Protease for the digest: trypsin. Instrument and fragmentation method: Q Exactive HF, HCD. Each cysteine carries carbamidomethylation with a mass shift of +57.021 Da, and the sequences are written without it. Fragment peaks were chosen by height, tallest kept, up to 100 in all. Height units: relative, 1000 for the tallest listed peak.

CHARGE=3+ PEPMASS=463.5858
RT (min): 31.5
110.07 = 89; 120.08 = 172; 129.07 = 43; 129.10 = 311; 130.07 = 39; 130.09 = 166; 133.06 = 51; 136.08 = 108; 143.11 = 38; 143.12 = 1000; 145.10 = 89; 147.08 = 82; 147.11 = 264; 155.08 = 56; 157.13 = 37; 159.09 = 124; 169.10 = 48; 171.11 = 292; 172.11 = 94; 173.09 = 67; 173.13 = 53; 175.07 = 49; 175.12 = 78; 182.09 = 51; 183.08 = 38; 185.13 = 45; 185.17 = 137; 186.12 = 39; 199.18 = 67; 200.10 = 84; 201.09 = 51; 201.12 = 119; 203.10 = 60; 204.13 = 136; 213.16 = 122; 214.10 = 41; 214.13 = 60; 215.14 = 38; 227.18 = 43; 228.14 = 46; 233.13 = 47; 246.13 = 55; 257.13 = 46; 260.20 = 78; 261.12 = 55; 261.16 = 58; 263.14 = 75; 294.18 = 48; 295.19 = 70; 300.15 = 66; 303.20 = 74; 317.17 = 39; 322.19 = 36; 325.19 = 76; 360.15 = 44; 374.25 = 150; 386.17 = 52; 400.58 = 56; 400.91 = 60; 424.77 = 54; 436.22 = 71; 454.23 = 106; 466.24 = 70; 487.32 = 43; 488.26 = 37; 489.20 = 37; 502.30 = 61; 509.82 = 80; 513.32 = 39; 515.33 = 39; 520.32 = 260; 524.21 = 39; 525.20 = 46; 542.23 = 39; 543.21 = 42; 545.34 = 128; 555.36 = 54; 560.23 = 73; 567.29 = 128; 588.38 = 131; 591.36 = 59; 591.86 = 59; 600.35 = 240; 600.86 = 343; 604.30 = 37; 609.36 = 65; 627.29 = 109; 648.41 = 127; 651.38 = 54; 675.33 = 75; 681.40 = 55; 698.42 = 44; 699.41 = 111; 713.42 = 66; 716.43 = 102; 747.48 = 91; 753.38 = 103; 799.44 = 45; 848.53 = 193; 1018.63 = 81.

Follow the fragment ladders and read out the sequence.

The precursor, m/z 463.5858 with charge state 3+, has neutral mass 1387.736 Da.

y series, C-terminal residue first, counted from water plus a proton (19.018):
y1 147.11: +128.09 = K
y2 204.13: +57.02 = G
y3 303.20: +99.07 = V
y4 374.25: +71.05 = A
y5 487.32: +113.07 = L/I
y6 588.38: +101.06 = T
y7 716.43: +128.05 = Q
Taking the last y ion from MH+ leaves 672.31 = residues not identified by this step

Starting from a proton (1.007), the b series reads from the N-terminus:
b2 175.07: +174.06 = possibly S + S
b4 360.15: +185.08 = perhaps A + N, or G + Q (order unknown)
b5 489.20: +129.05 = E
b6 560.23: +71.03 = A

Across the two ladders, b 560.23 to the complement of y 716.43: 113.09 = L/I

Combined: <174.06><185.08>EALQTLAVGK. These steps give only the mass of each gap. Read L as L or I.

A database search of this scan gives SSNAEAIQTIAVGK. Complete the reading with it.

174.06 Da is SS, whose residues add up to 174.064.
185.08 Da is NA, whose residues add up to 185.080.
The peptide's calculated mass is 1387.731 Da.

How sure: 99%
What each peak is: {"129.10": "y1-H2O+", "147.11": "y1+", "130.09": "y1-NH3+", "374.25": "y4+", "204.13": "y2+", "588.38": "y6+", "699.41": "y7-NH3+", "716.43": "y7+", "147.08": "a2+", "303.20": "y3+", "560.23": "b6+", "261.12": "a3+", "175.07": "b2+", "360.15": "b4+", "698.42": "y7-H2O+", "487.32": "y5+", "543.21": "b6-NH3+", "186.12": "y2-H2O+", "542.23": "b6-H2O+", "489.20": "b5+"}